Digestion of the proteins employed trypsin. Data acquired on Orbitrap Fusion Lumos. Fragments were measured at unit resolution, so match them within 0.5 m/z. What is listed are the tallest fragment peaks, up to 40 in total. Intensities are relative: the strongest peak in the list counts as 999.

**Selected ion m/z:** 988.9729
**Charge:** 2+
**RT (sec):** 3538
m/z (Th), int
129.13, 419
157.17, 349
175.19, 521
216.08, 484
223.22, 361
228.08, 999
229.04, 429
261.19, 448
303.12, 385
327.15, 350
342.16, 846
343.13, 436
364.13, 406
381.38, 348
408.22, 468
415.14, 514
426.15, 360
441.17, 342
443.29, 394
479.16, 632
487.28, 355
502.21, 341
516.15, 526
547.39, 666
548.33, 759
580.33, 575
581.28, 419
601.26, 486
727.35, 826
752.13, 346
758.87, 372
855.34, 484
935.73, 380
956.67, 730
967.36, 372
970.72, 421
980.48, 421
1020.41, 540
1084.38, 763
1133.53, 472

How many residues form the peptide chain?
17 residues in total.

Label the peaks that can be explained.
ion	m/z
y2 +NK	261.19
y3 +M[+15.9949]	408.22
y4 +A	479.16
y5 +T	580.33
y6 +F	727.35
y7 +Q	855.34
y9 +TQ	1084.38
b2 +LN	228.08
b3 +N	342.16
b4 +T	443.29
y1-H2O	129.13
b4-NH3	426.15

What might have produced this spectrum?
LNNTSSYLTQQFTAM[+15.9949]NK
Probability correct: 99%

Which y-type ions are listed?
y2, y3, y4, y5, y6, y7 and y9.

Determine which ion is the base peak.
Peak m/z 228.08 -> b2: the first 2 residues (LN), charge 1+.